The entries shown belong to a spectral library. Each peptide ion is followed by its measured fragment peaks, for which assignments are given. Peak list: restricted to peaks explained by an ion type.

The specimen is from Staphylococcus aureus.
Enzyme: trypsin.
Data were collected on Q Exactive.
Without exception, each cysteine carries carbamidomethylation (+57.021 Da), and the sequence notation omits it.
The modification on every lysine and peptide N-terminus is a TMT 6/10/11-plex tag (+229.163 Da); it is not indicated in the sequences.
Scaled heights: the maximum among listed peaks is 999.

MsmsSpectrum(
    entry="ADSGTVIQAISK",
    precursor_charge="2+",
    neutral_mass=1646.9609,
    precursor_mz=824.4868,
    ms2={
    230.170: (999, "tag ion"),
    273.212: (134, "a1+"),
    301.207: (227, "b1+"),
    376.276: (474, "y1+"),
    416.234: (657, "b2+"),
    445.298: (40, "y2-H2O+"),
    463.308: (708, "y2+"),
    475.271: (43, "a3+"),
    503.267: (123, "b3+"),
    560.288: (111, "b4+"),
    576.392: (316, "y3+"),
    633.340: (106, "a5+"),
    643.326: (66, "b5-H2O+"),
    647.429: (350, "y4+"),
    661.336: (418, "b5+"),
    732.408: (172, "a6+"),
    742.393: (126, "b6-H2O+"),
    757.473: (40, "y5-H2O+"),
    758.460: (111, "y5-NH3+"),
    760.404: (629, "b6+"),
    775.487: (412, "y5+"),
    873.488: (537, "b7+"),
    888.572: (410, "y6+"),
    973.553: (61, "a8+"),
    987.641: (146, "y7+"),
    1001.546: (424, "b8+"),
    1072.583: (481, "b9+"),
    1088.690: (54, "y8+"),
    1145.711: (86, "y9+"),
    1185.667: (323, "b10+"),
    1232.741: (297, "y10+"),
    1272.698: (118, "b11+"),
    1347.770: (144, "y11+")
}
)
Estimated confidence: 99%

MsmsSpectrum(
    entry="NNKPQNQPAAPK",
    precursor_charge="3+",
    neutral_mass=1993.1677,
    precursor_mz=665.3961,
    ms2={
    141.102: (27, "internal PA-CO"),
    169.097: (61, "internal PA"),
    226.118: (26, "internal PQ"),
    230.170: (372, "tag ion"),
    240.134: (42, "internal PAA"),
    340.161: (26, "internal PQN"),
    344.213: (69, "b1+"),
    376.275: (136, "y1+"),
    430.260: (21, "a2+"),
    458.255: (64, "b2+"),
    468.220: (30, "internal PQNQ"),
    473.328: (999, "y2+"),
    544.365: (243, "y3+"),
    615.402: (138, "y4+"),
    712.455: (680, "y5+"),
    787.518: (189, "a3+"),
    815.513: (355, "b3+"),
    823.487: (63, "y6-NH3+"),
    954.556: (40, "y7+"),
    1012.630: (118, "a5+"),
    1040.624: (204, "b5+"),
    1126.673: (100, "a6+"),
    1137.642: (46, "b6-NH3+"),
    1154.667: (496, "b6+"),
    1162.642: (25, "y9-NH3+"),
    1179.667: (98, "y9+"),
    1254.731: (430, "a7+"),
    1265.699: (85, "b7-NH3+"),
    1282.725: (723, "b7+"),
    1379.779: (43, "b8+"),
    1433.788: (64, "b9-NH3+"),
    1450.815: (217, "b9+"),
    1493.855: (37, "a10+"),
    1504.824: (49, "b10-NH3+"),
    1521.852: (152, "b10+"),
    1536.923: (32, "y10+"),
    1650.968: (28, "y11+")
}
)
Estimated confidence: 99%

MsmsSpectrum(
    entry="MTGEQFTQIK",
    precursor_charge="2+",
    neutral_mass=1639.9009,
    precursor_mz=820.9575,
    ms2={
    101.071: (45, "imm(Q)"),
    102.055: (36, "imm(E)"),
    120.081: (64, "imm(F)"),
    230.170: (999, "tag ion"),
    333.216: (183, "a1+"),
    361.211: (301, "b1+"),
    376.276: (516, "y1+"),
    434.264: (43, "a2+"),
    462.258: (145, "b2+"),
    489.360: (212, "y2+"),
    519.280: (79, "b3+"),
    600.392: (37, "y3-NH3+"),
    617.418: (135, "y3+"),
    620.327: (81, "a4+"),
    648.323: (216, "b4+"),
    718.467: (170, "y4+"),
    748.384: (69, "a5+"),
    776.380: (239, "b5+"),
    865.535: (102, "y5+"),
    895.456: (54, "a6+"),
    923.449: (115, "b6+"),
    976.570: (28, "y6-NH3+"),
    993.594: (58, "y6+"),
    1006.490: (39, "b7-H2O+"),
    1024.498: (106, "b7+"),
    1124.565: (32, "a8+"),
    1134.544: (36, "b8-H2O+"),
    1152.555: (129, "b8+"),
    1179.661: (46, "y8+"),
    1265.639: (52, "b9+"),
    1280.704: (71, "y9+")
}
)
Estimated confidence: 99%

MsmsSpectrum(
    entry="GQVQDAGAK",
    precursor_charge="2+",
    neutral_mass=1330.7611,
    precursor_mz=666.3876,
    ms2={
    101.071: (11, "imm(Q)"),
    230.170: (724, "tag ion"),
    244.093: (11, "internal QD"),
    259.197: (47, "a1+"),
    287.192: (238, "b1+"),
    376.276: (315, "y1+"),
    387.255: (191, "a2+"),
    415.250: (544, "b2+"),
    447.313: (122, "y2+"),
    486.324: (239, "a3+"),
    504.334: (307, "y3+"),
    514.319: (309, "b3+"),
    557.362: (11, "y4-H2O+"),
    575.371: (879, "y4+"),
    614.382: (57, "a4+"),
    642.377: (261, "b4+"),
    657.382: (108, "p-H2O++"),
    672.388: (15, "y5-H2O+"),
    690.398: (286, "y5+"),
    740.377: (36, "b5-NH3+"),
    757.404: (999, "b5+"),
    800.447: (74, "y6-H2O+"),
    818.456: (304, "y6+"),
    828.440: (223, "b6+"),
    885.463: (188, "b7+"),
    917.525: (228, "y7+"),
    928.504: (86, "a8+"),
    956.500: (175, "b8+"),
    1028.561: (33, "y8-NH3+"),
    1045.583: (63, "y8+")
}
)
Estimated confidence: 99%